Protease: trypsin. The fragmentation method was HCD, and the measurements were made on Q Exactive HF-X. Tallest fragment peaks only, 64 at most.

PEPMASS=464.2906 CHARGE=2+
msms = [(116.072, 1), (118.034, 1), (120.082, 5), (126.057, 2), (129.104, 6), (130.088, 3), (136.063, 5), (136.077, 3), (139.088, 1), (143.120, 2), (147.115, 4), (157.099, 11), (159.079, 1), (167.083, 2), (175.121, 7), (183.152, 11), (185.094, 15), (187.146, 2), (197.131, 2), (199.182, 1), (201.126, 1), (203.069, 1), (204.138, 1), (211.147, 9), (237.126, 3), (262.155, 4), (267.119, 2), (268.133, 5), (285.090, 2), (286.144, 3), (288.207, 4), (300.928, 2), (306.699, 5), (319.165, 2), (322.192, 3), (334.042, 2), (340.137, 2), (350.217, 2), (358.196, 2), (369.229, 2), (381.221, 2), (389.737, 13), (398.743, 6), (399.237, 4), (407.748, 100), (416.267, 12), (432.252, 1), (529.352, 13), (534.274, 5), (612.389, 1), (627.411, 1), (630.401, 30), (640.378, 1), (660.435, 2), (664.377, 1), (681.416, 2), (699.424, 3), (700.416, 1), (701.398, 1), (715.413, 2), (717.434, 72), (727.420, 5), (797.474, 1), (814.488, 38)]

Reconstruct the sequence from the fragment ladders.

Precursor: m/z 464.2906; charge: 2+; neutral mass: 926.567 Da.

y series, reading in from the C-terminus, initial value water plus a proton (19.018):
y1 175.121: +156.103 = R
y2 288.207: +113.086 = L/I
y3 416.267: +128.060 = Q
y4 529.352: +113.085 = L/I
y5 630.401: +101.049 = T
y6 717.434: +87.033 = S
y7 814.488: +97.054 = P
Interval from the last y ion to the full peptide (MH+): 113.09 = L/I

b series, N-terminal residue first, counted from a proton (1.007):
b2 211.147: +210.140 = a gap, perhaps L/I + P
b? 640.378: +429.231 = a gap, not read here
Difference between MH+ less water and the last b ion: 269.19 = a gap, perhaps L/I + R

The matching sequence is IPSTIQLR, which has a calculated mass of 926.555 Da. Caveat: nothing in these steps tells L from I.

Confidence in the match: confident, 99%
Peak assignments:
m/z 407.748: y7++
m/z 717.434: y6
m/z 814.488: y7
m/z 630.401: y5
m/z 185.094: PS internal
m/z 529.352: y4
m/z 416.267: y3
m/z 183.152: a2
m/z 157.099: PS-CO internal
m/z 211.147: b2
m/z 175.121: y1
m/z 398.743: y7-H2O++
m/z 306.699: y5-H2O++
m/z 268.133: PST-H2O internal
m/z 399.237: y3-NH3
m/z 288.207: y2
m/z 699.424: y6-H2O
m/z 286.144: PST internal
m/z 167.083: PS-H2O internal
m/z 381.221: b4-H2O
m/z 350.217: y6-H2O++
m/z 640.378: b6
m/z 612.389: y5-H2O